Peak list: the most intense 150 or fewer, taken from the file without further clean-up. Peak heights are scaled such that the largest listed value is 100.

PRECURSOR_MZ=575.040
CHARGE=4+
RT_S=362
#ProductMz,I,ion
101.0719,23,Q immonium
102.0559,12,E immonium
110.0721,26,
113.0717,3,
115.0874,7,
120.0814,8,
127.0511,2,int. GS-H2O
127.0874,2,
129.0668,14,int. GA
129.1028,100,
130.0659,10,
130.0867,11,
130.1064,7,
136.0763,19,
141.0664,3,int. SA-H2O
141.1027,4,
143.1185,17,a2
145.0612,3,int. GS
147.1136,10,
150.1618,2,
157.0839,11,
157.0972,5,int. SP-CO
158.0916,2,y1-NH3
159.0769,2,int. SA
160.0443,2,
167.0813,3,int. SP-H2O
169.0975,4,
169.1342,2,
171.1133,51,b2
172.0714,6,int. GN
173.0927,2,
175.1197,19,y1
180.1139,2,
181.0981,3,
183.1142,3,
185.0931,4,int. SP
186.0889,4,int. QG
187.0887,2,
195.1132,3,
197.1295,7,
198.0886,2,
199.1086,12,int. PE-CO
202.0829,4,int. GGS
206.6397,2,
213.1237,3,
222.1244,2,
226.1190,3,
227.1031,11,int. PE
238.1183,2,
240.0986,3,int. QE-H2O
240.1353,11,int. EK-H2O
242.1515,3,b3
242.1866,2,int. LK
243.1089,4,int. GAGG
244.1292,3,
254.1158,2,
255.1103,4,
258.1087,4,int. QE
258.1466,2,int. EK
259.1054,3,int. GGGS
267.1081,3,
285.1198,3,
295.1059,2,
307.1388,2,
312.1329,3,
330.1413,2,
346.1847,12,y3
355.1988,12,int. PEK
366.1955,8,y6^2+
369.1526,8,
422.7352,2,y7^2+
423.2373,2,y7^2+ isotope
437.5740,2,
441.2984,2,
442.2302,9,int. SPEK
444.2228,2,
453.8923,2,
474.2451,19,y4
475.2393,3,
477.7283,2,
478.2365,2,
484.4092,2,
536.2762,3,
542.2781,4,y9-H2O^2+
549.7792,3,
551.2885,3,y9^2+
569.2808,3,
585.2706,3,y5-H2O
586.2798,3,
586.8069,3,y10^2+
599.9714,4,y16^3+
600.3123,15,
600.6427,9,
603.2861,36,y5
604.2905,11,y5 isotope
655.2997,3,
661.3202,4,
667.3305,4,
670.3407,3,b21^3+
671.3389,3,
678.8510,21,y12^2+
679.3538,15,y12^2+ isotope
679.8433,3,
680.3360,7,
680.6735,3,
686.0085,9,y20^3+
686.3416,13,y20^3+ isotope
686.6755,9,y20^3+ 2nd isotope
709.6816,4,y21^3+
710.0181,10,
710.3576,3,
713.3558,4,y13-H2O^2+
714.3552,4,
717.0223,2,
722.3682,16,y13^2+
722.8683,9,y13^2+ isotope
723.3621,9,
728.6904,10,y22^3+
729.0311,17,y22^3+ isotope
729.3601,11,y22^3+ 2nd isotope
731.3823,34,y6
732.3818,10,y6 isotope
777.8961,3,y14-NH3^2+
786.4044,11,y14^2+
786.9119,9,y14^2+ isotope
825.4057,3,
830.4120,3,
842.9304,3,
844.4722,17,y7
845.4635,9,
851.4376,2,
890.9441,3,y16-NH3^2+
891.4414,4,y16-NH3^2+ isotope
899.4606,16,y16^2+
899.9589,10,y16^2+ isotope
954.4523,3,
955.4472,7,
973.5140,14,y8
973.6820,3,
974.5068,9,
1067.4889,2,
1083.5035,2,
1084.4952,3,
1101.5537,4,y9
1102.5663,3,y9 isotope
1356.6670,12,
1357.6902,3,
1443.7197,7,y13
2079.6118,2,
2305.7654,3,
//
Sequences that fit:
1) LGAGGGSPEKSPSAQELKEQGNR [0.99]
Chemical formula: C94H157N31O36 | Calculated mass: 2296.1408 Da | Explained intensity: 57% | Precursor neutral mass: 2296.131 Da

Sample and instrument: Species sampled: Homo sapiens. The sample: material: peripheral blood mononuclear cells; treatment: untreated control; extract: cytoplasmic proteins; method: LC-MS/MS, Q Exactive. Digestion was done with trypsin. The data were collected using HCD fragmentation.